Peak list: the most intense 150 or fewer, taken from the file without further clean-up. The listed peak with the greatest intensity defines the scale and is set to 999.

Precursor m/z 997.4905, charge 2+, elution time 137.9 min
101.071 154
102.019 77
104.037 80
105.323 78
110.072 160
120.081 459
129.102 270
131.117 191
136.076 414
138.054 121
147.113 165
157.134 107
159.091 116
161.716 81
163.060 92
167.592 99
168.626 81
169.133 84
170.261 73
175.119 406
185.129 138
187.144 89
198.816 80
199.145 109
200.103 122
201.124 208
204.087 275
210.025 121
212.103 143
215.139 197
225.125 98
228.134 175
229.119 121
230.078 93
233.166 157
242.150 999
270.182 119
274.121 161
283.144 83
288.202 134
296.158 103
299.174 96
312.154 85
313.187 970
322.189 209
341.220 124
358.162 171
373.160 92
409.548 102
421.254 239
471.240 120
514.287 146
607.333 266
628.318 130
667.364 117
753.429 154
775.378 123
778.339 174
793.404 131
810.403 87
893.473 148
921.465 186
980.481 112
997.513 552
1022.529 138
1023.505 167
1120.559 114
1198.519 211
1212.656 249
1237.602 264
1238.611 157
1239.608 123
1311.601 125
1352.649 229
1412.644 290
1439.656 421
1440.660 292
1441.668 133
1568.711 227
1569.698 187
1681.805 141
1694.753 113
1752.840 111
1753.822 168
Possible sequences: unidentified

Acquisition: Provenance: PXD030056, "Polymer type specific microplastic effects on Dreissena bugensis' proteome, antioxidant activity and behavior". The sample comes from Dreissena rostriformis bugensis. The sample: material: digestive gland. Cleavage enzyme: trypsin. MS used: Q Exactive HF-X.